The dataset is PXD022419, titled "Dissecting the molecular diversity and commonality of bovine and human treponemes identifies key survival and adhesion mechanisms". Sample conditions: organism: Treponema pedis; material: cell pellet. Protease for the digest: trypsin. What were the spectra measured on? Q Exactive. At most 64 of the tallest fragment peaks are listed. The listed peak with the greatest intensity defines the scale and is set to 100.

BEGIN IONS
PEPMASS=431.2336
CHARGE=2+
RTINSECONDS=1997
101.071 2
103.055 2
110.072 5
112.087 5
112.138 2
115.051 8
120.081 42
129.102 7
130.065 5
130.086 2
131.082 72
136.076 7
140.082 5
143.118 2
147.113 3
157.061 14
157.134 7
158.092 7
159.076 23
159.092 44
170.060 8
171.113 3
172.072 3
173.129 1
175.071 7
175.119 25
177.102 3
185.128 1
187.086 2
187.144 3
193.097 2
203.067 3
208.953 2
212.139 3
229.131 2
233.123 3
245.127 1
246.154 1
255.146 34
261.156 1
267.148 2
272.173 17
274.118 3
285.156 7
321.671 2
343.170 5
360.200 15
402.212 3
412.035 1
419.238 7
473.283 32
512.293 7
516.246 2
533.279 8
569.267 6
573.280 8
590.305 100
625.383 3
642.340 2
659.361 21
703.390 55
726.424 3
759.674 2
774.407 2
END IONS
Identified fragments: imm(R-NH3) (112.09), imm(F) (120.08), a2 (131.08), internal LG-CO (143.12), internal AL-CO (157.13), y1-NH3 (158.09), b2 (159.08), internal LG (171.11), internal GN (172.07), y1 (175.12), internal AL (185.13), internal FP (245.13), y2-NH3 (255.15), y4 2+ (267.15), y2 (272.17), internal LGN (285.16), y3-NH3 (402.21), y3 (419.24), y4 (533.28), y5-NH3 (573.28), b6 (590.31), y6 (703.39)
Top hit: SALGNFPR 99%
PTMs: none | Elemental formula: C38H60N12O11 | Calculated monoisotopic mass: 860.4505 Da | Explained intensity: 63% | Backbone bonds with an ion: 5 of 7 | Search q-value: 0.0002 | Source protein: Cyclic nucleotide-binding protein (TPE_2294, S6A1K9) | Precursor neutral mass: 860.453 Da